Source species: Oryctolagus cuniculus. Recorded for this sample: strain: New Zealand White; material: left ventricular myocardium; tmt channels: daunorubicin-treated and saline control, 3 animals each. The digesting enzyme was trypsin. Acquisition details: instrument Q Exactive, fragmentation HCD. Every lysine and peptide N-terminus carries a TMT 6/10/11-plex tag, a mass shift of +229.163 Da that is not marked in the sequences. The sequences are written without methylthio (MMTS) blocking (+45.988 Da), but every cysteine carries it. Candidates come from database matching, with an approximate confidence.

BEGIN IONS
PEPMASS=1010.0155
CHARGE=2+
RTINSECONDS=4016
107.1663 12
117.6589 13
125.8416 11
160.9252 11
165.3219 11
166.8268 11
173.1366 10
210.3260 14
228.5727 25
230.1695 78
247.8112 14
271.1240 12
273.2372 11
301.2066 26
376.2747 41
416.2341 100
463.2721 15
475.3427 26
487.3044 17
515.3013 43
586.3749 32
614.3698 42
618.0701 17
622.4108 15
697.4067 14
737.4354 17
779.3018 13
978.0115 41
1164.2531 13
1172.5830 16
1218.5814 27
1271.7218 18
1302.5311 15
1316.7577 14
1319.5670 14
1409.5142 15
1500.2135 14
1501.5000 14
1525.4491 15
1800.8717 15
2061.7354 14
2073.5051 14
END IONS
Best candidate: ADVVMSM(ox)STDDFVK - weak, 50%; or ADVVM(ox)SMSTDDFVK - weak, 50%
Localization is not certain.
From protein: Hydroxysteroid dehydrogenase-like protein 2 (HSDL2, G1TCE9)
Protein's organism: Oryctolagus cuniculus
Observed mass: 2018.016 Da
Fragment ions under the best match: 376.2747 y1 +K, 475.3427 y2 +V, 622.4108 y3 +F, 737.4354 y4 +D, 301.2066 b1 +A, 416.2341 b2 +D, 515.3013 b3 +V, 614.3698 b4 +V, 1218.5814 b10-CH4SO, 487.3044 a3, 586.3749 a4, 978.0115 prec-CH4SO^2, 230.1695 whole tag